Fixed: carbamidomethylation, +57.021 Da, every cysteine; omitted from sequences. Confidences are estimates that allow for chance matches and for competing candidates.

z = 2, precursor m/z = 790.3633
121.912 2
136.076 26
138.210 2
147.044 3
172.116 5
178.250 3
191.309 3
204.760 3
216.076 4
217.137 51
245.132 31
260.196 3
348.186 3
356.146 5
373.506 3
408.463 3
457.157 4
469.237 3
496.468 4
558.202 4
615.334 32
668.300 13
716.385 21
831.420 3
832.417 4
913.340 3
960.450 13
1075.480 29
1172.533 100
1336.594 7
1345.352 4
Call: MLYPDEDTPEEIK
Match probability: 99%
PTMs: none
Formula: C69H106N14O26S
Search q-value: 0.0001
Residues whose order the peaks leave open: M1-L2, E6-D7, P9-E11, I12-K13
Assignments: 260.196 is y2; 615.334 is y5; 716.385 is y6; 960.450 is y8; 1075.480 is y9; 1172.533 is y10; 668.300 is y11²⁺; 245.132 is b2; 217.137 is a2; 356.146 is int PEE; 457.157 is int PDED; 558.202 is int PDEDT; 136.076 is immonium Y

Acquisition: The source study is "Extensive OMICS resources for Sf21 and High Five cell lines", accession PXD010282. Species listed for the study: Spodoptera frugiperda and Trichoplusia ni. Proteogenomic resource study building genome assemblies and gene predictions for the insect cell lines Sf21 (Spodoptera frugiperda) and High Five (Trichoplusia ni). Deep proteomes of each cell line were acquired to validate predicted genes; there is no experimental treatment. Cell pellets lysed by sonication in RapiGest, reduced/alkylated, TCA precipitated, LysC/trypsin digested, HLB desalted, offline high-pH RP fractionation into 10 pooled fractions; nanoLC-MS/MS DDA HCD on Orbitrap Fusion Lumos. Recorded for this sample: strain: High Five; material: cells; extract: tryptic peptides, high pH reversed-phase prefractionated; method: MaxQuant Andromeda peak list, HCD FTMS. Digestion enzyme: trypsin. Processing: isotope clusters collapsed and converted to charge 1; other peaks left as measured.